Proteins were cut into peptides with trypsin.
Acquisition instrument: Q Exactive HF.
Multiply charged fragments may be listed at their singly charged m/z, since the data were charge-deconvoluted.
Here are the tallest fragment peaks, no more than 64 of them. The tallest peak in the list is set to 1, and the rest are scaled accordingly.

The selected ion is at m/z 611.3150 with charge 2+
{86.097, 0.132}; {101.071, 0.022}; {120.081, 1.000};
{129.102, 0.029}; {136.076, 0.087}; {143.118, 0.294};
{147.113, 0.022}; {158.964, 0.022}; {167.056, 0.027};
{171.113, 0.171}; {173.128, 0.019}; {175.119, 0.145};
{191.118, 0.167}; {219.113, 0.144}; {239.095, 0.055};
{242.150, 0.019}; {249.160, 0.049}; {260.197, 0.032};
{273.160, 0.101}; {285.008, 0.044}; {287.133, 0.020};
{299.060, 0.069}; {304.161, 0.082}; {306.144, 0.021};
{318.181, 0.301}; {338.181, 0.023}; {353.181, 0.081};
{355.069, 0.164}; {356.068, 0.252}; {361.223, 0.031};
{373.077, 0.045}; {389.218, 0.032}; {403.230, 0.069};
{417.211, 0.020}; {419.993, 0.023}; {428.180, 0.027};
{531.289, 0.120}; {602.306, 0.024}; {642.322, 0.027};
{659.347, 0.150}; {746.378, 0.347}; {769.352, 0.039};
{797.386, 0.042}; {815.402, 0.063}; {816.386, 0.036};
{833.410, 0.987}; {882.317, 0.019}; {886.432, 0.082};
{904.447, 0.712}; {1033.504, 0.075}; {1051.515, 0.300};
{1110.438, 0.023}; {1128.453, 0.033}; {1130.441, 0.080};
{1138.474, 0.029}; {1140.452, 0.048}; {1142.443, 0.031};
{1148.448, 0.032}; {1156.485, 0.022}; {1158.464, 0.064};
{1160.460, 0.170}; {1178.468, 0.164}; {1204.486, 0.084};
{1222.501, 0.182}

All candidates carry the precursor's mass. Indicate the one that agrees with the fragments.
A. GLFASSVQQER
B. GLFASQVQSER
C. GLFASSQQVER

Choice C, GLFASSQQVER. b and y ions with a match: 11 for A, 10 for B and 13 for C.

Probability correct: 0.99
Assigned peaks:
imm. F 120.08
y7 833.41
y8 904.45
y6 746.38
b3 318.18
y9 1051.52
a2 143.12
b2 171.11
internal FA-28 191.12
y5 659.35
y1 175.12
internal FA 219.11
imm. L/I 86.10
y4 531.29
y8-18 886.43
y2 304.16
y9-18 1033.50
y3 403.23
y7-18 815.40
y7-17 816.39
b4 389.22
a4 361.22
y5-17 642.32
prec-18(2+) 602.31
imm. Q 101.07
internal FAS 306.14
y2-17 287.13
y7(2+) 417.21